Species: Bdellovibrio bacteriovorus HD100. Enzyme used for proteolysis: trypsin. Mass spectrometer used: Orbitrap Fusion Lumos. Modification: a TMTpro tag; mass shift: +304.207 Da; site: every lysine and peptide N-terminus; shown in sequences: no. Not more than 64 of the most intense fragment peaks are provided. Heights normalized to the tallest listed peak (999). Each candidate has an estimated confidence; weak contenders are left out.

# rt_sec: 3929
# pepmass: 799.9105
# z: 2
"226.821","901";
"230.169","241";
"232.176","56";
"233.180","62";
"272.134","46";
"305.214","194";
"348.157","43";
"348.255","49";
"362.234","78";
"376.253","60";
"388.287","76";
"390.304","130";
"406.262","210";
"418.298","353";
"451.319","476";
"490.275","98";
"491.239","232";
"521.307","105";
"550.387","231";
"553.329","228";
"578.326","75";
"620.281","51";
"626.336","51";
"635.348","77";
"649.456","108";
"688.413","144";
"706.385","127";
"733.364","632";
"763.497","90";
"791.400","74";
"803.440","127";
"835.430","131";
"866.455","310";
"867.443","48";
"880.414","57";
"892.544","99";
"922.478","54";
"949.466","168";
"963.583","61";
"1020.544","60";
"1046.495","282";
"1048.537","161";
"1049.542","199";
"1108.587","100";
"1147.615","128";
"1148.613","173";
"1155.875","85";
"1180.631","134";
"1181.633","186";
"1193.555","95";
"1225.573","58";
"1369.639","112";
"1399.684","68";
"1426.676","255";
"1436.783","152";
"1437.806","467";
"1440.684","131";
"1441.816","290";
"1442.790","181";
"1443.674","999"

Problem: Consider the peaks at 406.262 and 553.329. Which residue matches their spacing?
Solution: The step is 147.067; phenylalanine (F) has residue mass 147.068 and matches it.

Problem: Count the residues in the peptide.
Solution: Its length is 11 residues.

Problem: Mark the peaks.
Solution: 491.239 [y4], 620.281 [y5], 733.364 [y6], 1046.495 [y9], 1193.555 [y10], 406.262 [b1], 553.329 [b2], 866.455 [b5], 1108.587 [b7], 272.134 [y2-NH3], 791.400 [prec-NH3++], 305.214 [intact tag]

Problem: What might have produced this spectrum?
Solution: TFPTDIEMANR (confidence 0.99)